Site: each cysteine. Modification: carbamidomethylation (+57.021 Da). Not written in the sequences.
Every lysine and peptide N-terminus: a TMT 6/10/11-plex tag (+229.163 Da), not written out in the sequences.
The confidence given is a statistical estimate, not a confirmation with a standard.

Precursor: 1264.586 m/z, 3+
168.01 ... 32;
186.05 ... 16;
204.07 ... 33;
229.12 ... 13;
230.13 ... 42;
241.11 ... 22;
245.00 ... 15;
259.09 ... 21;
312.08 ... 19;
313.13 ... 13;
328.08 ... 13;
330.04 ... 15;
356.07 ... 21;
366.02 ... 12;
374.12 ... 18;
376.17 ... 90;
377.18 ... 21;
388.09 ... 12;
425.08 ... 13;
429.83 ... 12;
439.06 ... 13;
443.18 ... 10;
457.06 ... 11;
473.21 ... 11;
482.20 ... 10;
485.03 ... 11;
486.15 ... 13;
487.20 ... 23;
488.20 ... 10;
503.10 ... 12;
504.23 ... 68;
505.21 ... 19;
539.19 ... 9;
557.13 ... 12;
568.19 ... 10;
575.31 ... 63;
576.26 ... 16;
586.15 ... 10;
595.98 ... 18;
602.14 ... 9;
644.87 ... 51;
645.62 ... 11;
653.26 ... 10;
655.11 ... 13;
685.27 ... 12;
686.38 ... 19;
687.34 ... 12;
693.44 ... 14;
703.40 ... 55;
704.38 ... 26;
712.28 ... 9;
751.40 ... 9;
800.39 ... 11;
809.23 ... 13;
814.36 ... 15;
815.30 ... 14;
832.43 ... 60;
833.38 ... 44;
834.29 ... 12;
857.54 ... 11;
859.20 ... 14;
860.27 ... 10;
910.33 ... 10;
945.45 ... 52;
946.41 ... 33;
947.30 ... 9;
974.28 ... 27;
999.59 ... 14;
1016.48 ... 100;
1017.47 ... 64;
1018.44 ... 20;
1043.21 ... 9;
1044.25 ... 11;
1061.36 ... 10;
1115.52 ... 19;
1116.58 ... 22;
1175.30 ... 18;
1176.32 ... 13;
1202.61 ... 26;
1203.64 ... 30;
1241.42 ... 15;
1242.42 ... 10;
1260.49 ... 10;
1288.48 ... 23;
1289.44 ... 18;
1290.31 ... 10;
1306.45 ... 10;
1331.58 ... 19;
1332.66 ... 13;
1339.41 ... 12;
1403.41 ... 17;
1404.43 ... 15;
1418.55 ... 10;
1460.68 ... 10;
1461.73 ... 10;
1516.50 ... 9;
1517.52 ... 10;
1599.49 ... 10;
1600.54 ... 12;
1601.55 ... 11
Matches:
#1 GSNS[Phospho]GM[Oxidation]DSNIDLTIVEDEEEESVALEQAQK | 0.70
#2 GS[Phospho]NSGM[Oxidation]DSNIDLTIVEDEEEESVALEQAQK | 0.25
Localization is not certain.
Source protein: Caveolae-associated protein 2 (CAVIN2, O95810)
Protein's organism: Homo sapiens
Measured neutral mass: 3790.736 Da
Peaks accounted for for the first candidate: a1 259.09, b2 374.12, y1 376.17, y1 13C 377.18, y6^2+ 473.21, y2-NH3 487.20, y2 504.23, y2 13C 505.21, b4-H3PO4 557.13, y3 575.31, y3 13C 576.26, b10^2+ 644.87, b4 655.11, y4-NH3 686.38, y4 703.40, y4 13C 704.38, b5 712.28, y5-H2O 814.36, y5 832.43, b6 859.20, b6 13C 860.27, y6 945.45, y6 13C 946.41, b7 974.28, y7 1016.48, y7 13C 1017.47, b8-NH3 1044.25, b8 1061.36, y8 1115.52, b9 1175.30, b9 13C 1176.32, y9 1202.61, a10 1260.49, b10 1288.48, b10 13C 1289.44, y10 1331.58, y10 13C 1332.66, b11 1403.41, b11 13C 1404.43, b12-H3PO4 1418.55, y11 1460.68, y11 13C 1461.73, b12 1516.50, b12 13C 1517.52

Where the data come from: Origin (species): Homo sapiens. Sample details: material: liver biopsy; clinical group: chronic hepatitis C virus infection; treatment: before and after direct-acting antiviral therapy mixed in TMT plex. The experiment used Orbitrap Fusion as its mass spectrometer. Expect fragment mass errors of up to 0.5 m/z.